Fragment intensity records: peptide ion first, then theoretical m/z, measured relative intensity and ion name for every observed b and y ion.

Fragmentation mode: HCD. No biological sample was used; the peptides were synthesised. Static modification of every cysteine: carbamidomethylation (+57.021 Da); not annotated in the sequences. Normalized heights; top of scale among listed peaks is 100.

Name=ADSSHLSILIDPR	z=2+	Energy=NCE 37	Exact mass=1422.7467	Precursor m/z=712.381
m/z|Height|label
175.119|15|y1
272.172|100|y2
498.194|10|b5
611.278|9|b6
698.310|6|b7
811.394|2|b8
813.483|5|y7
924.479|2|b9
926.567|4|y8
1152.589|2|b11
//

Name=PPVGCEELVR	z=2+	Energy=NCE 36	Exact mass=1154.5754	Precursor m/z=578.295
m/z|Height|label
175.119|23|y1
195.113|6|b2
274.187|3|y2
294.181|4|b3
351.203|2|b4
387.271|7|y3
403.197|2|y6++
516.314|7|y4
529.769|31|y9++
640.276|2|b6
645.357|7|y5
769.319|7|b7
805.387|10|y6
862.409|100|y7
882.403|6|b8
961.477|48|y8
1058.530|54|y9
//

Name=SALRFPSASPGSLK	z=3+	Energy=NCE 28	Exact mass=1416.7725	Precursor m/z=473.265
m/z|Height|label
147.113|4|y1
159.076|20|b2
214.634|1|b4++
251.155|22|y5++
260.197|3|y2
288.169|3|b5++
294.671|7|y6++
336.695|4|b6++
347.229|2|y3
380.211|4|b7++
404.250|7|y4
415.730|4|b8++
422.232|4|y9++
428.262|7|b4
459.246|3|b9++
501.303|48|y5
573.817|13|y11++
575.330|17|b5
588.335|20|y6
630.359|100|y12++
659.372|14|y7
665.878|15|y13++
672.383|2|b6
746.404|10|y8
759.415|9|b7
830.452|11|b8
843.457|3|y9
917.484|4|b9
//

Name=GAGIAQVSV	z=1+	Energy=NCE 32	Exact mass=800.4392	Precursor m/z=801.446
m/z|Height|label
118.086|3|y1
129.066|4|b2
186.087|24|b3
205.118|20|y2
299.171|100|b4
304.187|18|y3
370.208|57|b5
432.245|13|y4
498.267|34|b6
503.282|6|y5
597.336|48|b7
684.367|9|b8
//

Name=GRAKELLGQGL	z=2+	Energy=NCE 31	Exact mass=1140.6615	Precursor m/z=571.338
m/z|Height|label
132.102|12|y1
189.123|24|y2
214.130|7|b2
285.167|4|b3
317.182|9|y3
328.198|6|b6++
374.203|8|y4
384.740|12|b7++
413.262|18|b4
477.280|31|b9++
487.287|6|y5
505.791|18|b10++
542.305|29|b5
600.372|3|y6
655.389|46|b6
768.473|100|b7
825.494|52|b8
953.553|20|b9
1010.574|7|b10
//

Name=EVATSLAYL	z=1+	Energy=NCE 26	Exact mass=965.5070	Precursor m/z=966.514
m/z|Height|label
229.118|5|b2
295.165|17|y2
300.155|14|b3
366.202|8|y3
401.203|26|b4
479.286|7|y4
488.235|16|b5
566.318|8|y5
601.319|61|b6
667.366|8|y6
672.356|100|b7
738.403|6|y7
835.420|33|b8
//